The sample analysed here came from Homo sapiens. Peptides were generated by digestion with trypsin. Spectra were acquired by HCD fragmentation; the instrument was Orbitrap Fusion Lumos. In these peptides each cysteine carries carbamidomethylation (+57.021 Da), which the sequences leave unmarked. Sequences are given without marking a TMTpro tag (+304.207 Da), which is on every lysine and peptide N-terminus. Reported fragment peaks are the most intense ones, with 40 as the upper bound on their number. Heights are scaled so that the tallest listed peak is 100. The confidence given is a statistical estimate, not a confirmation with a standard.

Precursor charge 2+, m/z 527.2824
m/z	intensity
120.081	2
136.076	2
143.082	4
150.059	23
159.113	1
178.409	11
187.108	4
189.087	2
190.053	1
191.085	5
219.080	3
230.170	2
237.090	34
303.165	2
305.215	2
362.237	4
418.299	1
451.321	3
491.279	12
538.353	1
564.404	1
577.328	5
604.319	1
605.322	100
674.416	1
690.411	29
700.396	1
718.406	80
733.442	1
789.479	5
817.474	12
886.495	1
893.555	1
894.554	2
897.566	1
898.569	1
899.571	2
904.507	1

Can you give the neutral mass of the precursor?
It is 1052.550 Da, since (m/z − 1.00728) × 2 gives that value.

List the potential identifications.
GENLVSM (very high)

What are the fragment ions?
b3: 605.322
b4: 718.406
y2: 237.090
a4: 690.411
y1: 150.059
b5: 817.474
b2: 491.279
a5: 789.479
a3: 577.328
b1: 362.237
VS internal: 187.108
y2-H2O: 219.080
cleaved tag: 305.215
b6: 904.507
b6-H2O: 886.495
VS-CO internal: 159.113
b4-H2O: 700.396

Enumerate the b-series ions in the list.
b1, b2, b3, b4, b5 and b6.

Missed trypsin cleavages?
No site was missed.

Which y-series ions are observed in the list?
y1 and y2.

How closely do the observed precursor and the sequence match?
The error is +0.5 ppm, given a calculated m/z of 527.2821.